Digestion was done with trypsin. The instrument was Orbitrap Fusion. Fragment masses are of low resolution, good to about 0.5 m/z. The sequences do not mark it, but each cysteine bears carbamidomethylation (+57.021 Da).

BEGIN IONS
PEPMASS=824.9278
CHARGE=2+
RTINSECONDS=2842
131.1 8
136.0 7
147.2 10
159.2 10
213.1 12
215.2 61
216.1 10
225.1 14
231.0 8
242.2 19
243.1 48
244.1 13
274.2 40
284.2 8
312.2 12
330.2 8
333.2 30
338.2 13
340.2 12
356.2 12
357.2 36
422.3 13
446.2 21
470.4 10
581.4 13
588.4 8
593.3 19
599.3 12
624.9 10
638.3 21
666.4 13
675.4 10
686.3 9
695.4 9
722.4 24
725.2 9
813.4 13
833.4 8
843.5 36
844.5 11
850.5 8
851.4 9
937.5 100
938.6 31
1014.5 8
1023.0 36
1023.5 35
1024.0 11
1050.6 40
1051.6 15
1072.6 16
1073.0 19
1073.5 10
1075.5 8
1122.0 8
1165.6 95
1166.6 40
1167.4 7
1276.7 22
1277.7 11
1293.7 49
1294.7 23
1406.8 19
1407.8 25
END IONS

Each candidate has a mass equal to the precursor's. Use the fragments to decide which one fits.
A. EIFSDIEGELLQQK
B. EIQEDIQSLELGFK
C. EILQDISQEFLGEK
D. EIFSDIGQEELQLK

C, peptide EILQDISQEFLGEK.

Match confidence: 99%
Peak annotations: 147.2 -> y1, 215.2 -> a2, 225.1 -> b2-H2O, 243.1 -> b2, 333.2 -> y3, 338.2 -> b3-H2O, 356.2 -> b3, 446.2 -> y4, 581.4 -> b5-H2O, 593.3 -> y5, 599.3 -> b5, 638.3 -> y11-H2O 2+, 695.4 -> b6-NH3, 722.4 -> y6, 833.4 -> y7-NH3, 850.5 -> y7, 937.5 -> y8, 938.6 -> y8 isotope, 1050.6 -> y9, 1051.6 -> y9 isotope, 1165.6 -> y10, 1166.6 -> y10 isotope, 1276.7 -> y11-NH3, 1277.7 -> y11-NH3 isotope, 1293.7 -> y11, 1294.7 -> y11 isotope, 1406.8 -> y12